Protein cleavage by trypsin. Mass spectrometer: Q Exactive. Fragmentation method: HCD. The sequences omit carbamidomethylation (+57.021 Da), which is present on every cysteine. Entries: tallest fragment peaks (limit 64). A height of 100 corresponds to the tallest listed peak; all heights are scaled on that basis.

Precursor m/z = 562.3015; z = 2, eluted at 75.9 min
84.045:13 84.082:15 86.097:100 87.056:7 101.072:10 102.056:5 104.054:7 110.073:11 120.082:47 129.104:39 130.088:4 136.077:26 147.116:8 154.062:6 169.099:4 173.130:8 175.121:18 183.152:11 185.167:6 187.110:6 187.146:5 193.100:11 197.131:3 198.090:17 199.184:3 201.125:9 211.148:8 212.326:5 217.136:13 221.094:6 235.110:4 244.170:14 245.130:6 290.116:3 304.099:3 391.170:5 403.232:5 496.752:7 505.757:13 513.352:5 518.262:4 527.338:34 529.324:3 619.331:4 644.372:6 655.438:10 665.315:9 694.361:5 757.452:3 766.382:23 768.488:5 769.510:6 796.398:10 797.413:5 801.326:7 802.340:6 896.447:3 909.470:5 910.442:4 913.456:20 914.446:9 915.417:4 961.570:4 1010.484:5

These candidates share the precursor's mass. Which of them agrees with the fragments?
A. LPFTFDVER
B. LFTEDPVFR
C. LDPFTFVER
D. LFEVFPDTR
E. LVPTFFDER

The answer is A.

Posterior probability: 99%
Identified fragments: 84.045 -> E-H2O immonium; 86.097 -> L/I immonium; 102.056 -> E immonium; 120.082 -> F immonium; 175.121 -> y1; 183.152 -> a2; 211.148 -> b2; 403.232 -> y3; 496.752 -> y8-H2O(2+); 505.757 -> y8(2+); 518.262 -> y4; 665.315 -> y5; 766.382 -> y6; 913.456 -> y7; 1010.484 -> y8